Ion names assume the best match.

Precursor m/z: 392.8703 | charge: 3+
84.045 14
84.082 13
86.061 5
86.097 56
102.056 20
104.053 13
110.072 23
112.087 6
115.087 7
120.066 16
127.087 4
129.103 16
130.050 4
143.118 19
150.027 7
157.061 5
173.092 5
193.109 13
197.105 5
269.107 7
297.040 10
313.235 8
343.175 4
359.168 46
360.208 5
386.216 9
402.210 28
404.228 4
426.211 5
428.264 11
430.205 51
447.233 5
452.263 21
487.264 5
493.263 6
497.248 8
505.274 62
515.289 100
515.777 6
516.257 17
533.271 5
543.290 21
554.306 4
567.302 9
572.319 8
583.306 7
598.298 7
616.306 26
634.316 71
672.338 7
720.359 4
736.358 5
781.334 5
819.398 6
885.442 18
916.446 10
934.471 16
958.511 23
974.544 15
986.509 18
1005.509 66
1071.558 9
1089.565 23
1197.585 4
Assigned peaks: 120.07 [y1], 505.27 [y5], 634.32 [y6], 974.54 [y9], 1089.57 [y10], 359.17 [b3], 430.21 [b4], 543.29 [b5], 672.34 [b6], 986.51 [b9], 102.06 [y1-H2O], 173.09 [y2-H2O], 487.26 [y5-H2O], 616.31 [y6-H2O], 1071.56 [y10-H2O], 402.21 [a4], 958.51 [a9], 343.18 [DRA internal], 386.22 [GRTA internal], 84.05 [immonium E-H2O], 86.10 [immonium L/I], 112.09 [immonium R-NH3]
Rank 1: SDRAIEGRTAT (confidence 0.99)
Formula: C46H81N17O19
Precursor mass error: -0.3 ppm
Matched intensity: 51%
Bond coverage: 8 of 10
Protein: Prothrombin (F2, P00734)
Protein positions: 307-317
Organism: Homo sapiens
Neutral mass: 1175.589 Da

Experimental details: The specimen is from Homo sapiens. Sample details: material: tooth enamel (archaeological remains). Undigested sample; no protease applied. These spectra were measured on Q Exactive.